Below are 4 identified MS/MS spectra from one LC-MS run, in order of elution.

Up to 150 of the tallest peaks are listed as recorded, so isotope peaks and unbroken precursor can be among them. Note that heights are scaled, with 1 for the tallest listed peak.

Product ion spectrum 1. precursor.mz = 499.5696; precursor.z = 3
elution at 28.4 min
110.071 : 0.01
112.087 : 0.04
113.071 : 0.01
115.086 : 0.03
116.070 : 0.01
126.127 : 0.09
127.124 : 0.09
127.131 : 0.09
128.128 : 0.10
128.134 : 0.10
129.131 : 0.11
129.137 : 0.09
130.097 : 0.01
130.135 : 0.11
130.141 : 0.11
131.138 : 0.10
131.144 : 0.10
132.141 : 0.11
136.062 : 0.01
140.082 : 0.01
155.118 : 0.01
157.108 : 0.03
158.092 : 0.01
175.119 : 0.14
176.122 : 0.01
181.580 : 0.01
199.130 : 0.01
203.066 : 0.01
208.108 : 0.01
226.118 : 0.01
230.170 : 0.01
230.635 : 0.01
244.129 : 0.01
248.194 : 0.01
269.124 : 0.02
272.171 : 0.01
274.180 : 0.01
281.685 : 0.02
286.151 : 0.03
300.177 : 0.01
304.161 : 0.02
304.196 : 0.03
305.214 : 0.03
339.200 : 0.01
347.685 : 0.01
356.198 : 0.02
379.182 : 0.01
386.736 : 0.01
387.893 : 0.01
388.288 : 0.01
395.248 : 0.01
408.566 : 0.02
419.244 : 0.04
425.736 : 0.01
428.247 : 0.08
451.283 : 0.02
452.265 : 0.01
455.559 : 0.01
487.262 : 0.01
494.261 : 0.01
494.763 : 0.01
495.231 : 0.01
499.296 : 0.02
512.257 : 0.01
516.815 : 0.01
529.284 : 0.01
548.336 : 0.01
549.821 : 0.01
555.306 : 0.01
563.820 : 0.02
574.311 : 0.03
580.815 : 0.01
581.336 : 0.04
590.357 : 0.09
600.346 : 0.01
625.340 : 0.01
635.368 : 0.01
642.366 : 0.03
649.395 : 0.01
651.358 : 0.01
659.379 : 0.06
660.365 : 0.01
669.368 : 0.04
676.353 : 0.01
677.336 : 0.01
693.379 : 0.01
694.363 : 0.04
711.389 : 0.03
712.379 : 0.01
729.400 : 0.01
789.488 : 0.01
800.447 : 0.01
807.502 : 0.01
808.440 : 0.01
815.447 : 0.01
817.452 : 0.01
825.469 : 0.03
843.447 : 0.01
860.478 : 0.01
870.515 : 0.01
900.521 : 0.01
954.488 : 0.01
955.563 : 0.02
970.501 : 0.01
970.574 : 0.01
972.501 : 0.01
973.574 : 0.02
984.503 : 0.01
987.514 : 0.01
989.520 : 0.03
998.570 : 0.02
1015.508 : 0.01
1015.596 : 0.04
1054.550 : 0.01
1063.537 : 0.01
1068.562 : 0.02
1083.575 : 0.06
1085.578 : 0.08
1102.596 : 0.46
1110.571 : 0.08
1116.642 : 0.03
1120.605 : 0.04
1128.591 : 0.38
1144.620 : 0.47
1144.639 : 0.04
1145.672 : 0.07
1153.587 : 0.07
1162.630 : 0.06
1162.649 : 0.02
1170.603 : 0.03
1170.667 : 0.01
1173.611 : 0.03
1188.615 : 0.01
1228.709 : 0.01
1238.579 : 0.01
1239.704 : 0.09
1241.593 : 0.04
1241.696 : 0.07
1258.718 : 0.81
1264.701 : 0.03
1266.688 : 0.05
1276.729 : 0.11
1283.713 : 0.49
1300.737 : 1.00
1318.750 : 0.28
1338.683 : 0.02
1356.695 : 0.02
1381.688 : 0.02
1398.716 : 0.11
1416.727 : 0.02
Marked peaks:
  175.12 y1
  130.14 reporter ion
  132.14 reporter ion
  130.14 reporter ion
  129.13 reporter ion
  128.13 reporter ion
  131.14 reporter ion
  131.14 reporter ion
  128.13 reporter ion
  590.36 b2
  127.13 reporter ion
  129.14 reporter ion
  126.13 reporter ion
  127.12 reporter ion
  659.38 b3-H3PO4
  112.09 immonium R-NH3
  157.11 y1-H2O
  305.21 intact tag
  642.37 y5-H3PO4
  286.15 y2-H2O
  304.16 y2
  529.28 y4-H3PO4
  386.74 b4-H3PO4^2
  379.18 b3^2
  158.09 y1-NH3
  176.12 y1 iso1
  230.64 y3^2
Hits:
1) (tmtpro)-ERS(ph)LS(ph)RER (fairly confident)
Elemental formula: C48[13C]7H100N18[15N]2O24P2; Intensity explained: 21%; Taxon: Mus musculus; Neutral mass: 1495.687 Da; Order not shown by the fragments: E1-R2, L4-S5

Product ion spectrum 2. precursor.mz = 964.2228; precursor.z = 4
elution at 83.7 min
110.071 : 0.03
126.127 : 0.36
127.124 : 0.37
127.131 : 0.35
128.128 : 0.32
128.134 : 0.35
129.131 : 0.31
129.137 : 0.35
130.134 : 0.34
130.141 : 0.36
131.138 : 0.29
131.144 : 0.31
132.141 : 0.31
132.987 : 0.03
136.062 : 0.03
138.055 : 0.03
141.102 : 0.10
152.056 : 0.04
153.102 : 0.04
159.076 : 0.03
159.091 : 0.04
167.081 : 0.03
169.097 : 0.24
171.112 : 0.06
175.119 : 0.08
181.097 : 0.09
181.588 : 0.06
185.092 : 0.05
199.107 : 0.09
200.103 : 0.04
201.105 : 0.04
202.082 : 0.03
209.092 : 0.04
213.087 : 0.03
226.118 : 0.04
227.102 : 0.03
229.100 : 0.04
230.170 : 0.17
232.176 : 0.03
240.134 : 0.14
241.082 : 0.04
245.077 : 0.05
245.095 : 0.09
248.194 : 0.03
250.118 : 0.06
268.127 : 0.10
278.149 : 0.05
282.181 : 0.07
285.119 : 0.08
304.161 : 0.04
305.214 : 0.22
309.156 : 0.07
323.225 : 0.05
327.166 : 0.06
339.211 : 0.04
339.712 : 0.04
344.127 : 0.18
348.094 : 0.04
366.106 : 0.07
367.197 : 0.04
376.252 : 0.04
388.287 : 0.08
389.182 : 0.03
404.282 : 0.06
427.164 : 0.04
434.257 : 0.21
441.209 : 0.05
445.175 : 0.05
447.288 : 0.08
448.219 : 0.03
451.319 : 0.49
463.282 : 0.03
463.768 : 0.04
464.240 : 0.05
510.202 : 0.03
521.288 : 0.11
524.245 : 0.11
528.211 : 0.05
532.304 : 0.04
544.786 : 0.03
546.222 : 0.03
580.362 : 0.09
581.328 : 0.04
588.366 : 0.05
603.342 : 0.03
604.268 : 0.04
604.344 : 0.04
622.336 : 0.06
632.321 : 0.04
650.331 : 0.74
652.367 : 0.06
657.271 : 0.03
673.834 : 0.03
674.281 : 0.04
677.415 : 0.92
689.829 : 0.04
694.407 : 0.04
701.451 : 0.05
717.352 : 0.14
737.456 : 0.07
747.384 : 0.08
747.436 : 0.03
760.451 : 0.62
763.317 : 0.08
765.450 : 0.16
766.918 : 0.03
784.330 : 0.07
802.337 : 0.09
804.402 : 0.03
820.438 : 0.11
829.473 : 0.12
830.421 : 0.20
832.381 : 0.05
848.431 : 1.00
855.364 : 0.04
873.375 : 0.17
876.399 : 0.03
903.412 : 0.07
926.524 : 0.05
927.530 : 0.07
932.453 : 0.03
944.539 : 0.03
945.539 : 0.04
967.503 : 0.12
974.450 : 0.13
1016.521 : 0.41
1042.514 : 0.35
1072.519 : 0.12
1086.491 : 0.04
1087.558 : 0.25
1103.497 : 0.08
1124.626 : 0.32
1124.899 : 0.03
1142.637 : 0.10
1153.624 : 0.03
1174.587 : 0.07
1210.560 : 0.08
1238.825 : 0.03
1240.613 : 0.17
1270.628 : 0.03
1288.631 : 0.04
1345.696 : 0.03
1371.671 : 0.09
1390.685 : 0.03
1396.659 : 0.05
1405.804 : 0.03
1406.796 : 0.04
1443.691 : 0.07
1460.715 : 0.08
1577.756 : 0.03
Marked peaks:
  848.43 b5
  677.42 y3
  650.33 b3
  760.45 y4-H3PO4
  451.32 y1
  1016.52 b7
  127.12 reporter ion
  130.14 reporter ion
  126.13 reporter ion
  129.14 reporter ion
  127.13 reporter ion
  128.13 reporter ion
  1042.51 y6
  130.13 reporter ion
  128.13 reporter ion
  131.14 reporter ion
  129.13 reporter ion
  132.14 reporter ion
  131.14 reporter ion
  1087.56 b8
  169.10 internal PA
  305.21 intact tag
  434.26 b1
  830.42 b5-H2O
  344.13 internal PMD
  1240.61 y8
  240.13 internal PAA
  521.29 b2
  820.44 a5
  141.10 internal PA-CO
  1142.64 y8-H3PO4
  580.36 y2
  1371.67 b11-H2O
  199.11 internal PT
  181.10 internal PT-H2O
  1460.72 b12
  747.38 b4
  1174.59 b9
  366.11 internal PST(ph)
  1443.69 b12-NH3
  282.18 internal PAL
  327.17 internal PAAS
  622.34 a3
  171.11 internal PT-CO
  441.21 internal PAASN
  445.18 internal PMDT
  185.09 internal PS
  348.09 internal PST(ph)-H2O
  1288.63 b10
  209.09 internal EP-H2O
  200.10 internal AQ
  367.20 internal PTPA
  229.10 internal PM
  632.32 b3-H2O
  945.54 y6-H3PO4 iso1
  201.11 internal PM-CO
  339.21 y3^2
  227.10 internal EP
  944.54 y6-H3PO4
  546.22 internal PMDTT
  202.08 internal SN
  167.08 internal PS-H2O
  1270.63 b10-H2O
  159.08 internal AS
Hits:
1) (tmtpro)-ESEPTPAASNTAPMDTTGAQAPALPTPST(ph)PEK(tmtpro) (confident)
Elemental formula: C149[13C]14H264N37[15N]4O61PS; Intensity explained: 71%; Taxon: Mus musculus; Neutral mass: 3852.862 Da; Order not shown by the fragments: P6-A7, T11-A12, P13-L24, P25-T26, P27-T29

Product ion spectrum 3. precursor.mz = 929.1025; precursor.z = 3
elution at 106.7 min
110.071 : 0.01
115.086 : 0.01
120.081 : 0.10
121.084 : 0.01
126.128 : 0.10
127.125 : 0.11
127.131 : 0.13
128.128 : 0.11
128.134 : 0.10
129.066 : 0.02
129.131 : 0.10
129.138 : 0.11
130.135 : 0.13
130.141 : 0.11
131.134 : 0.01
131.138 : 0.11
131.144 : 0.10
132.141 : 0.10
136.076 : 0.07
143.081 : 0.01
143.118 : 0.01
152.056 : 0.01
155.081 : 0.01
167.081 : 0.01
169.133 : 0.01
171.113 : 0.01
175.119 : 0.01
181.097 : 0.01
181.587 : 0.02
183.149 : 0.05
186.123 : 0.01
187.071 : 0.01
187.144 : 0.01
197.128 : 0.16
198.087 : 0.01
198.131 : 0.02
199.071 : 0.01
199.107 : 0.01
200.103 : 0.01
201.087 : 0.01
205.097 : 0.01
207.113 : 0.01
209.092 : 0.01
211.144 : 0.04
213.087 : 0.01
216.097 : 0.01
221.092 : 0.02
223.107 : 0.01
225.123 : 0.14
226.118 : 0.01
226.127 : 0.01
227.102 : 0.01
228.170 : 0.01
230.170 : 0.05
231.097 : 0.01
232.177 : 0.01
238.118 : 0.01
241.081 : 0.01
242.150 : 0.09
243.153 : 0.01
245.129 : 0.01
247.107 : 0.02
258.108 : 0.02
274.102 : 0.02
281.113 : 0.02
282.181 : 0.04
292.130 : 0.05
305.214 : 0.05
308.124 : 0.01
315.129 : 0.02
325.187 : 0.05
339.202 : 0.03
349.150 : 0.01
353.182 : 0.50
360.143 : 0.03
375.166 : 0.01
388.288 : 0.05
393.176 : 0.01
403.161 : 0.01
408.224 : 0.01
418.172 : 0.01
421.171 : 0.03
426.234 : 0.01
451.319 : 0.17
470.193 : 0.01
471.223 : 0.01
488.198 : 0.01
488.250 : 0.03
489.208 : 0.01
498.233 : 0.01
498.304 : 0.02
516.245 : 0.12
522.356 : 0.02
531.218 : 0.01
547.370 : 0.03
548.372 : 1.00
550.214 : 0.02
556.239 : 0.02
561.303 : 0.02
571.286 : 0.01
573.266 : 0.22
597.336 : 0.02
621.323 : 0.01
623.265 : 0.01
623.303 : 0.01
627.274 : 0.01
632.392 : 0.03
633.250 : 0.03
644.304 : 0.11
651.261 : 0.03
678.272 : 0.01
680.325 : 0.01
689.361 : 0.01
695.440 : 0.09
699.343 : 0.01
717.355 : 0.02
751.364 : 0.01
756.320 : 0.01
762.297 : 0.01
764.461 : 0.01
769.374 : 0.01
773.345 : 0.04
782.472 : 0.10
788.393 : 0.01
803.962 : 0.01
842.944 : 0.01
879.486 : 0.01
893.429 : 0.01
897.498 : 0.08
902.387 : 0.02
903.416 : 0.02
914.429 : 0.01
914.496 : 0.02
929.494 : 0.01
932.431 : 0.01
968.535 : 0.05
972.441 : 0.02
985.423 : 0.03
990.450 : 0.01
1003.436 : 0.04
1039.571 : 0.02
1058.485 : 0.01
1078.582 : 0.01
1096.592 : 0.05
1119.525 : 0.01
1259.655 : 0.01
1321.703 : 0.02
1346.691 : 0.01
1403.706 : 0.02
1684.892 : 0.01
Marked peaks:
  548.37 y2
  353.18 b3-H3PO4
  573.27 b5-H3PO4
  451.32 y1
  225.12 b2-H3PO4
  130.14 reporter ion
  127.13 reporter ion
  516.25 b4-H3PO4
  130.14 reporter ion
  128.13 reporter ion
  127.13 reporter ion
  644.30 b6-H3PO4
  131.14 reporter ion
  129.14 reporter ion
  782.47 y4
  128.13 reporter ion
  131.14 reporter ion
  129.13 reporter ion
  126.13 reporter ion
  120.08 immonium F
  132.14 reporter ion
  242.15 internal LQ
  695.44 y3
  897.50 y5
  136.08 immonium Y
  292.13 internal QY
  968.54 y6
  1096.59 y8
  183.15 internal PL-CO
  305.21 intact tag
  773.35 b7-H3PO4
  282.18 internal PLA
  211.14 internal PL
  1003.44 b9-H3PO4
  421.17 internal YGAE
  339.20 internal PLAG
  221.09 internal YG
  274.10 internal ADS
  1403.71 y11
  902.39 b8-H3PO4
  1039.57 y7
  258.11 internal GAE
  129.07 internal GA
  315.13 internal GAAD
  201.09 internal AE
  426.23 internal PLAGS
  199.11 internal TP
  1259.66 y9
  308.12 internal GSY
  226.13 b2-H3PO4 iso1
  213.09 internal ET-H2O
  349.15 internal QYG
  1684.89 y14
  621.32 y9-H2O^2
  200.10 internal GAA
  842.94 y14^2
  243.15 internal LQ iso1
  171.11 internal TP-CO
  231.10 internal ET
  187.07 internal AD
  216.10 internal AGS
  115.09 internal AA-CO
  181.10 internal TP-H2O
  1346.69 y10
  143.08 internal AA
  131.13 reporter ion
  245.13 internal FP
  121.08 immonium F iso1
  198.09 internal AGS-H2O
  879.49 y5-H2O
  1078.58 y8-H2O
  764.46 y4-H2O
Hits:
1) (ac)-S(ph)LQYGAEETPLAGSYGAADSFPK(tmtpro) (confident)
Elemental formula: C115[13C]7H183N26[15N]2O44P; Intensity explained: 80%; Taxon: Mus musculus; Neutral mass: 2784.286 Da; Order not shown by the fragments: S1-T9, P10-A12

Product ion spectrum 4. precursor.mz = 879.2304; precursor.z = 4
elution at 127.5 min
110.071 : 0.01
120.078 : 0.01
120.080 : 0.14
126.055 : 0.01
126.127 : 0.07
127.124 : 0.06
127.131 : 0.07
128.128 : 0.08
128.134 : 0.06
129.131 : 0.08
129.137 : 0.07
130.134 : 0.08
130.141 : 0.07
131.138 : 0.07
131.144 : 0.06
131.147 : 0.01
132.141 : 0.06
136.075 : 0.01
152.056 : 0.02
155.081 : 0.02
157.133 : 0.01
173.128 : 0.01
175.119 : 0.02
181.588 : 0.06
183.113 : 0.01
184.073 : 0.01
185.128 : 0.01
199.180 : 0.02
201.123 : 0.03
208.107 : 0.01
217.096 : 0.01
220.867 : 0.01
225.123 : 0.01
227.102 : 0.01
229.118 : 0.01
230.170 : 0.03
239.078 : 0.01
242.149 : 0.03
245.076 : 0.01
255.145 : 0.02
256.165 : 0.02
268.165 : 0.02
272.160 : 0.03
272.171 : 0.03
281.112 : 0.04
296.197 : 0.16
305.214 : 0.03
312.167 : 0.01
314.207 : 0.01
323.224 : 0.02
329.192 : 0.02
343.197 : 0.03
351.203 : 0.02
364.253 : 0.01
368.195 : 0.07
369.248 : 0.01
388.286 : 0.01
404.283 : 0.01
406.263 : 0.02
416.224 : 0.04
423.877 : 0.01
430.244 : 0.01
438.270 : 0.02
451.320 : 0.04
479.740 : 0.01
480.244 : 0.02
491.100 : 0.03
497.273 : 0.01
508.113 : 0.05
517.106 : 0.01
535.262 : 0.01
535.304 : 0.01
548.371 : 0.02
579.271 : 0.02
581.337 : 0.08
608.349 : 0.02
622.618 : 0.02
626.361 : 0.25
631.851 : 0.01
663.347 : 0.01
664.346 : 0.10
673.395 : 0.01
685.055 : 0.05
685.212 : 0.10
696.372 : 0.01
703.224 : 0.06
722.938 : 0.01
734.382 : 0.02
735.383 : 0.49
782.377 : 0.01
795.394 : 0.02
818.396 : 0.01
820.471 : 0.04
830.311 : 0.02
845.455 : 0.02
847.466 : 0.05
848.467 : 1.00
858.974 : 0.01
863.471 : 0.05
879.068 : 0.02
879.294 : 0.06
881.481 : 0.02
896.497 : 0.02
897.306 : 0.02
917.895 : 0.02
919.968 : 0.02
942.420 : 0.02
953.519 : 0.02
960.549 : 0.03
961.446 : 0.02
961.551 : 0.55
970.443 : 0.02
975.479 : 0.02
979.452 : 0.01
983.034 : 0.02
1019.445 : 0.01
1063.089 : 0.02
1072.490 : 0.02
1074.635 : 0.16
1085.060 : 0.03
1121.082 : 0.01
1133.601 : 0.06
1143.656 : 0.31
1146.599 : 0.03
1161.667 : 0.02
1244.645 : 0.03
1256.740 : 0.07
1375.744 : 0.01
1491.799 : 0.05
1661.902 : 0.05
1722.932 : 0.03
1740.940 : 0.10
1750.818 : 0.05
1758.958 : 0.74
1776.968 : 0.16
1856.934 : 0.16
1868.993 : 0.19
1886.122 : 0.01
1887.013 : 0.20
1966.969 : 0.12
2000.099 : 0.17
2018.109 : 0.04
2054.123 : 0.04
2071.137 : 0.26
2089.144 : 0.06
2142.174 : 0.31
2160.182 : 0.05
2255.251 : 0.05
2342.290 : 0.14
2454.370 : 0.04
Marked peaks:
  848.47 b5
  1758.96 y18-H3PO4
  961.55 b6
  735.38 b4
  2142.17 y22-H3PO4
  1143.66 b8-H2O
  2071.14 y21-H3PO4
  626.36 y6
  1887.01 y19-H3PO4
  2000.10 y20-H3PO4
  1856.93 y18
  1074.64 b7
  296.20 internal LIS-H2O
  2342.29 y24-H3PO4
  1966.97 y19-H2O
  664.35 b3
  129.13 reporter ion
  128.13 reporter ion
  130.13 reporter ion
  126.13 reporter ion
  127.13 reporter ion
  129.14 reporter ion
  131.14 reporter ion
  1256.74 b9-H2O
  130.14 reporter ion
  131.14 reporter ion
  127.12 reporter ion
  128.13 reporter ion
  132.14 reporter ion
  1661.90 y17-H3PO4
  2255.25 y23-H3PO4
  863.47 y9-H3PO4
  1491.80 y15-H3PO4
  416.22 y4
  820.47 a5
  305.21 intact tag
  201.12 internal IS
  242.15 internal LQ
  1085.06 y21^2
  343.20 internal LTQ
  272.16 internal SLA
  272.17 y2
  329.19 y3
  961.45 y9
  268.17 internal PGL
  1161.67 b8
  175.12 y1
  256.17 internal LAA
  406.26 b1
  155.08 internal PG
  919.97 y18-H2O^2
  608.35 y6-H2O
  795.39 y15^2
  255.15 y2-NH3
  312.17 y3-NH3
  535.30 b2
  185.13 internal AI
  369.25 internal LAAL
  631.85 y13-H3PO4^2
  173.13 internal IS-CO
  497.27 internal PGLTQ
  157.13 internal AI-CO
  314.21 internal LIS
  183.11 internal IS-H2O
  131.15 reporter ion
Hits:
1) (tmtpro)-TEEAILISLAALQPGLTQVGSRPAS(ph)PLSGPR (fairly confident)
2) (tmtpro)-TEEAILISLAALQPGLTQVGS(ph)RPASPLSGPR (doubtful)
Localization is not certain.
Elemental formula: C145[13C]7H259N40[15N]2O50P; Intensity explained: 72%; Taxon: Mus musculus; Neutral mass: 3512.892 Da; Order not shown by the fragments: L9-A10, A11-Q13, P14-L16, T17-R22, P23-S25, P26-L27

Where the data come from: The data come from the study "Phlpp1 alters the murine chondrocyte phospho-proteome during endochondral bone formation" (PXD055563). The specimen is from Mus musculus. Sample conditions: material: chondrocytes; extract: phosphopeptide enriched (Fe-NTA); fraction: 12. The peptides come from proteins digested with trypsin. Data were collected on Orbitrap Fusion Lumos.